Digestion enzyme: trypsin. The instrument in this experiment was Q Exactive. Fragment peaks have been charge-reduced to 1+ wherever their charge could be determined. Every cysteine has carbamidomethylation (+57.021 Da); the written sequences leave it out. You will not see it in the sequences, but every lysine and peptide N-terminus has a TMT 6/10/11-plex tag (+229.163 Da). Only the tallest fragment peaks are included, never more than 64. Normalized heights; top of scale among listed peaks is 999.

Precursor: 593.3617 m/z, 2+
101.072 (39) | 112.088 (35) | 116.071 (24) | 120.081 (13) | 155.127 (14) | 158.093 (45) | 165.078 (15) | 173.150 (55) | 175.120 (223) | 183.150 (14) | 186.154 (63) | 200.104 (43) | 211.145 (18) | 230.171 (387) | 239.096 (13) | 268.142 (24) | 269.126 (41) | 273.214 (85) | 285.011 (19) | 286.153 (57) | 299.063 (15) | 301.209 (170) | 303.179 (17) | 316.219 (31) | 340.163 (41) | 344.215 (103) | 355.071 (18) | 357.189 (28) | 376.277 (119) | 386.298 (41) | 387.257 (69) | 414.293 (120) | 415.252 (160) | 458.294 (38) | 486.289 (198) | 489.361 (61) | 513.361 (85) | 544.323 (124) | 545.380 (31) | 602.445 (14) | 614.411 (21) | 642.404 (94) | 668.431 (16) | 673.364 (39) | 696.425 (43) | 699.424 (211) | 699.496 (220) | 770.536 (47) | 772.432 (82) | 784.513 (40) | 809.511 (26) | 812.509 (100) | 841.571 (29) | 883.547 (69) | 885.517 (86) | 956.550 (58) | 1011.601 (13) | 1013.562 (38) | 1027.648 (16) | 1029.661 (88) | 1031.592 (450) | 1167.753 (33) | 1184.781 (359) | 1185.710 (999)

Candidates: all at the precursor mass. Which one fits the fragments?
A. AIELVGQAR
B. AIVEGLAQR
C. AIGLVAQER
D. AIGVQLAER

B (AIVEGLAQR).

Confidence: almost certain, 98%
Assigned peaks:
mz,ion
230.17,cleaved tag
175.12,y1
699.42,b5
301.21,b1
544.32,y5
414.29,b2
812.51,b6
642.40,b4
885.52,y8
273.21,a1
513.36,b3
772.43,y7
883.55,b7
286.15,y2-NH3
158.09,y1-NH3
386.30,a2
784.51,a6
101.07,Imm-Q
673.36,y6
112.09,Imm-R-NH3
357.19,y3-NH3
614.41,a4
303.18,y2
1011.60,b8